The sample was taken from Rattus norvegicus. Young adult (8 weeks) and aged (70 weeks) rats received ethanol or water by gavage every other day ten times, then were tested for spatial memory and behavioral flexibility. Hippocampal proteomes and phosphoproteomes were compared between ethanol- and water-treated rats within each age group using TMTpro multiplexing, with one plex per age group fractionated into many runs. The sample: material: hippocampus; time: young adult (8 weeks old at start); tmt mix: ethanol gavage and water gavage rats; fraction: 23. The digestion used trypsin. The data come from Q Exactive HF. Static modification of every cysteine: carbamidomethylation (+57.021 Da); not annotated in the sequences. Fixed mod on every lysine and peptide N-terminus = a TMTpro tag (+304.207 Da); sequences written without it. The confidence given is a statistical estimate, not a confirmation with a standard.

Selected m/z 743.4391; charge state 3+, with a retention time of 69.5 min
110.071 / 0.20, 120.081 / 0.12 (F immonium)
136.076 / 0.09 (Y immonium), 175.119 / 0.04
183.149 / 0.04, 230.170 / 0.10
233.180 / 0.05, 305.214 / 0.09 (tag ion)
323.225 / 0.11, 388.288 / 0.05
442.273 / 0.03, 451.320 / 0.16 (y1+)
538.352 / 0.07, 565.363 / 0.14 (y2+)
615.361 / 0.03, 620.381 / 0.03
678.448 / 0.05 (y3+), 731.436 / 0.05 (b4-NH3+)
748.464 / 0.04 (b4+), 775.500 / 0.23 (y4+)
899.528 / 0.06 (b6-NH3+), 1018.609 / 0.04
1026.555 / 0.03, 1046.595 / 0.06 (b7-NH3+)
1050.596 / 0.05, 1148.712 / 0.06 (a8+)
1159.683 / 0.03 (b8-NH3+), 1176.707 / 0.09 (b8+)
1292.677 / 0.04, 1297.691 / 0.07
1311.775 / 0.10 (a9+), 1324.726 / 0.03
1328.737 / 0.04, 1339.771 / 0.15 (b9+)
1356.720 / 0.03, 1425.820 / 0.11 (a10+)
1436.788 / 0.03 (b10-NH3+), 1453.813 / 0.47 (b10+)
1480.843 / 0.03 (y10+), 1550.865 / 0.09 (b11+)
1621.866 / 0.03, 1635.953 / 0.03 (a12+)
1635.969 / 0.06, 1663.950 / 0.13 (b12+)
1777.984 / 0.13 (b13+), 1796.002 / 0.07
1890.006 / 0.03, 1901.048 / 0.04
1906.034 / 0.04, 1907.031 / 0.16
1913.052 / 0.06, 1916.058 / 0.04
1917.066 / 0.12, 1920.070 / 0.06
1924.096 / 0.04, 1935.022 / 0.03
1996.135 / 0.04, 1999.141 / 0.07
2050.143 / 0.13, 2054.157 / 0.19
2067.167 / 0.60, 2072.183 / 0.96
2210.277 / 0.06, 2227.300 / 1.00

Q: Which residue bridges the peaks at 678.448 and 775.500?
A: Measured gap 97.052 versus residue mass 97.053: a match to proline (P).

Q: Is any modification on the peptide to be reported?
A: No, none to report.

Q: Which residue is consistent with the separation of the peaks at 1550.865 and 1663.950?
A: A residue mass of 113.084, that of leucine or isoleucine (L/I), matches the observed gap of 113.085.

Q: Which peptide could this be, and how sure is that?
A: SVTRPAFLYNPLNK
Estimated confidence: secure

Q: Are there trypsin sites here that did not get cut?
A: Zero missed sites.

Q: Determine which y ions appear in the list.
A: y1, y2, y3, y4 and y10.

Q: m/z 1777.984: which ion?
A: The annotation at m/z 1777.984 is b13+, which stands for the first 13 residues (SVTRPAFLYNPLN), charge 1+.